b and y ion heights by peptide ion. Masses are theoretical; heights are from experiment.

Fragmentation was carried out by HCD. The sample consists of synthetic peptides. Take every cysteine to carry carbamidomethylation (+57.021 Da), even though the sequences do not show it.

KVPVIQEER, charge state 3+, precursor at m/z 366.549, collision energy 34
175.119;930 [y1]
228.171;190 [b2]
304.162;880 [y2]
325.223;170 [b3]
424.292;650 [b4]
433.204;740 [y3]
537.376;50 [b5]
561.263;1000 [y4]
674.347;150 [y5]
773.415;30 [y6]

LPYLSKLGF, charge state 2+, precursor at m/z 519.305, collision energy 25
166.086;10 [y1]
211.144;100 [b2]
223.108;20 [y2]
374.207;60 [b3]
414.237;50 [y7(2+)]
462.763;1000 [y8(2+)]
464.287;20 [y4]
487.292;20 [b4]
551.319;130 [y5]
664.403;130 [y6]
702.419;20 [b6]
815.503;10 [b7]
827.466;240 [y7]
924.519;70 [y8]

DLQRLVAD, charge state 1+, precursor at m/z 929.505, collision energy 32
357.177;70 [b3]
513.278;200 [b4]
573.336;30 [y5]
626.362;40 [b5]
701.394;50 [y6]
725.430;110 [b6]
796.468;550 [b7]
814.478;1000 [y7]

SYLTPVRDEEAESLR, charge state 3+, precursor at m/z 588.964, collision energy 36
175.119;174 [y1]
251.103;406 [b2]
364.187;58 [b3]
375.235;116 [y3]
465.234;14 [b4]
504.278;58 [y4]
552.768;43 [y9(2+)]
575.315;116 [y5]
602.302;43 [y10(2+)]
650.828;971 [y11(2+)]
701.352;652 [y12(2+)]
704.357;72 [y6]
757.894;1000 [y13(2+)]
833.400;43 [y7]
839.426;43 [y14(2+)]
948.427;87 [y8]

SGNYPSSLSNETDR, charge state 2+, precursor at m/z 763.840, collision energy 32
145.061;60 [b2]
175.119;90 [y1]
259.104;460 [b3]
290.146;10 [y2]
391.194;40 [y3]
422.167;110 [b4]
520.236;30 [y4]
553.260;180 [y10(2+)]
634.279;40 [y5]
634.791;70 [y11(2+)]
721.311;180 [y6]
834.395;80 [y7]
921.427;100 [y8]
1008.459;170 [y9]
1105.512;1000 [y10]
1268.575;40 [y11]

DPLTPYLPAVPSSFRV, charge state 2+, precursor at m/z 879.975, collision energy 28
213.087;70 [b2]
326.171;350 [b3]
427.219;840 [b4]
480.269;30 [y9(2+)]
524.271;10 [b5]
536.811;50 [y10(2+)]
666.869;280 [y12(2+)]
687.335;50 [b6]
692.373;350 [y6]
717.393;150 [y13(2+)]
791.441;30 [y7]
800.419;270 [b7]
822.461;20 [y15(2+)]
862.478;50 [y8]
959.531;1000 [y9]
1067.577;50 [b10]
1072.615;90 [y10]
1235.678;40 [y11]
1332.731;920 [y12]
1433.779;70 [y13]

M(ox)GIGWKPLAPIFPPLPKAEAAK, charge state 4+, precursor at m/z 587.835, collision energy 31
147.113;120 [y1]
205.064;120 [b2]
218.150;20 [y2]
289.187;30 [y3]
318.148;230 [b3]
341.206;30 [y10(3+)]
357.711;140 [y7(2+)]
375.170;20 [b4]
393.702;20 [b7(2+)]
450.244;10 [b8(2+)]
460.275;490 [y13(3+)]
462.779;70 [y9(2+)]
483.954;40 [y14(3+)]
485.763;30 [b9(2+)]
489.267;40 [y5]
511.306;1000 [y10(2+)]
534.289;60 [b10(2+)]
553.999;60 [y16(3+)]
561.249;80 [b5]
584.840;460 [y11(2+)]
590.831;50 [b11(2+)]
596.698;30 [y17(3+)]
617.362;40 [y6]
641.382;70 [y12(2+)]
664.365;50 [b12(2+)]
677.731;50 [y19(3+)]
689.344;40 [b6]
689.908;430 [y13(2+)]
714.414;250 [y7]
715.426;90 [y20(3+)]
725.427;90 [y14(2+)]
734.433;50 [y21(3+)]
734.743;40 [b21(3+)]
827.499;10 [y8]
830.495;110 [y16(2+)]
899.481;30 [b8]
924.551;230 [y9]
970.518;120 [b9]
1021.604;330 [y10]
1168.672;30 [y11]

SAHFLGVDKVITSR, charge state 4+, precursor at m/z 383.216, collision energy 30
175.119;190 [y1]
262.151;160 [y2]
296.135;510 [b3]
352.227;140 [y6(2+)]
363.199;620 [y3]
409.740;180 [y7(2+)]
443.204;180 [b4]
457.930;10 [y12(3+)]
459.274;60 [y8(2+)]
476.283;1000 [y4]
487.785;320 [y9(2+)]
527.788;20 [b10(2+)]
544.327;50 [y10(2+)]
556.288;50 [b5]
575.351;760 [y5]
613.309;180 [b6]
617.861;50 [y11(2+)]
703.446;120 [y6]
712.378;60 [b7]
818.473;190 [y7]
827.405;40 [b8]
955.500;10 [b9]
974.563;20 [y9]

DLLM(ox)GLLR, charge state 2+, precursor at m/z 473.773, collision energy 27
175.119;268 [y1]
229.118;732 [b2]
288.203;98 [y2]
303.176;61 [y5(2+)]
342.202;366 [b3]
359.718;890 [y6(2+)]
401.287;61 [y3]
416.260;61 [y7(2+)]
458.309;744 [y4]
489.238;61 [b4]
605.344;1000 [y5]
718.428;744 [y6]

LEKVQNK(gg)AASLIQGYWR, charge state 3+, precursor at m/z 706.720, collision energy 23
175.119;80 [y1]
243.134;130 [b2]
355.174;40 [y5(2+)]
361.198;80 [y2]
371.229;50 [b3]
411.716;90 [y6(2+)]
470.297;120 [b4]
477.772;60 [b7(2+)]
513.291;220 [b8(2+)]
524.262;100 [y3]
548.809;290 [b9(2+)]
581.283;460 [y4]
592.325;240 [b10(2+)]
598.356;120 [b5]
648.867;550 [b11(2+)]
705.409;560 [b12(2+)]
709.342;1000 [y5]
712.399;100 [b6]
760.902;80 [y12(2+)]
769.438;410 [b13(2+)]
797.949;70 [b14(2+)]
822.426;640 [y6]
824.931;100 [y13(2+)]
874.466;110 [y14(2+)]
935.510;180 [y7]
938.513;160 [y15(2+)]
1022.542;390 [y8]
1025.574;60 [b8]
1093.579;300 [y9]
1096.611;70 [b9]
1164.616;80 [y10]